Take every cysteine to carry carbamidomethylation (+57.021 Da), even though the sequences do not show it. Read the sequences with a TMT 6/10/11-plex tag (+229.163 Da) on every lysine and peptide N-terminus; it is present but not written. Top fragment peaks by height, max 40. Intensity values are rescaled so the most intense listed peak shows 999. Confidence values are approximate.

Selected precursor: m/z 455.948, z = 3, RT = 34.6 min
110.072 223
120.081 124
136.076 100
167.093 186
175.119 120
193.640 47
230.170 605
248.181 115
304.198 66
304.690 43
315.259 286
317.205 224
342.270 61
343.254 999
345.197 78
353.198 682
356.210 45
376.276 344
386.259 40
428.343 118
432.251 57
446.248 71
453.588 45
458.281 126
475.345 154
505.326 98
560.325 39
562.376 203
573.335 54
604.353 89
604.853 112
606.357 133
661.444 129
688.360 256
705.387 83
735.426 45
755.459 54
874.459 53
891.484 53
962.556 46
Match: RFGDVSVK
Estimated confidence: confident, 98%
Modifications: only the fixed ones
Molecular formula: C56[13C]8H106N14[15N]2O16
Calculated mass: 1364.8182 Da
Matched intensity: 45%
Bond coverage: 5 of 7
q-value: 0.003
Protein's organism: Rattus norvegicus
Precursor neutral mass: 1364.822 Da
Residues the ladder does not order: F2-D4
Peak annotations: 376.276 = y1 | 475.345 = y2 | 562.376 = y3 | 661.444 = y4 | 193.640 = b1(2+) | 705.387 = b4 | 353.198 = b4(2+) | 891.484 = b6 | 446.248 = b6(2+) | 962.556 = y7-H2O | 573.335 = b3-NH3 | 688.360 = b4-NH3 | 874.459 = b6-NH3 | 120.081 = imm F | 230.170 = whole tag

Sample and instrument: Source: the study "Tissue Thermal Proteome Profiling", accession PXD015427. The sample was obtained from Rattus norvegicus. Enzyme used for proteolysis: trypsin. The fragmentation method was HCD, and the measurements were made on Q Exactive.